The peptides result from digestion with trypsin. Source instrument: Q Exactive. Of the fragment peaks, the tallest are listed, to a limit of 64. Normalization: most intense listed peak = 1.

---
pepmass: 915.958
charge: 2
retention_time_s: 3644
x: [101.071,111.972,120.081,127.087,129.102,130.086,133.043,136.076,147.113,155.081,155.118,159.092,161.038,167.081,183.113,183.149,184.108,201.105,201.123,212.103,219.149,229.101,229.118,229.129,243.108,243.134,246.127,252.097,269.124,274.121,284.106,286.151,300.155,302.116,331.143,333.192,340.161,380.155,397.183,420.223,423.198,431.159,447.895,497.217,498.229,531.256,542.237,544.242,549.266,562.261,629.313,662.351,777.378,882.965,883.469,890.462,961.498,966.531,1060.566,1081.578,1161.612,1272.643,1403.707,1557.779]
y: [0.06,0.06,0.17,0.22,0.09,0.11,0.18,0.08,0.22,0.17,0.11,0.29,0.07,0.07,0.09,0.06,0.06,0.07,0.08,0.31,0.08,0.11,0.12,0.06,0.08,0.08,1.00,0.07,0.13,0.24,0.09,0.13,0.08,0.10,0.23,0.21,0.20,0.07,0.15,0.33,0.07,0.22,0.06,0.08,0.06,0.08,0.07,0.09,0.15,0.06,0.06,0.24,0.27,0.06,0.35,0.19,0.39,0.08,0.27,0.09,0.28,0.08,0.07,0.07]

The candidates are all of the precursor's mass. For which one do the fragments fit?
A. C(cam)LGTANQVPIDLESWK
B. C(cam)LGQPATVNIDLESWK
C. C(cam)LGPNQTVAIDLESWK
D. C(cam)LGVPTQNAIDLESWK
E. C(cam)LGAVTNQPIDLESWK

Choice C, C(cam)LGPNQTVAIDLESWK. Matched b and y ions by option: 10 for A, 10 for B, 15 for C, 11 for D and 10 for E.

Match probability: 99%
Fragment annotation:
m/z 147.113: y1
m/z 333.192: y2
m/z 420.223: y3
m/z 549.266: y4
m/z 662.351: y5
m/z 777.378: y6
m/z 890.462: y7
m/z 961.498: y8
m/z 1060.566: y9
m/z 1161.612: y10
m/z 1403.707: y12
m/z 1557.779: y14
m/z 274.121: b2
m/z 331.143: b3
m/z 542.237: b5
m/z 129.102: y1-H2O
m/z 130.086: y1-NH3
m/z 531.256: y4-H2O
m/z 1272.643: y11-NH3
m/z 133.043: a1
m/z 246.127: a2
m/z 127.087: internal GP-CO
m/z 155.081: internal GP
m/z 183.113: internal TV-H2O
m/z 184.108: internal PN-CO
m/z 201.123: internal TV
m/z 212.103: internal PN
m/z 229.118: internal ID
m/z 243.108: internal NQ
m/z 243.134: internal LE
m/z 269.124: internal GPN
m/z 300.155: internal AID
m/z 340.161: internal PNQ
m/z 397.183: internal GPNQ
m/z 101.071: immonium Q
m/z 159.092: immonium W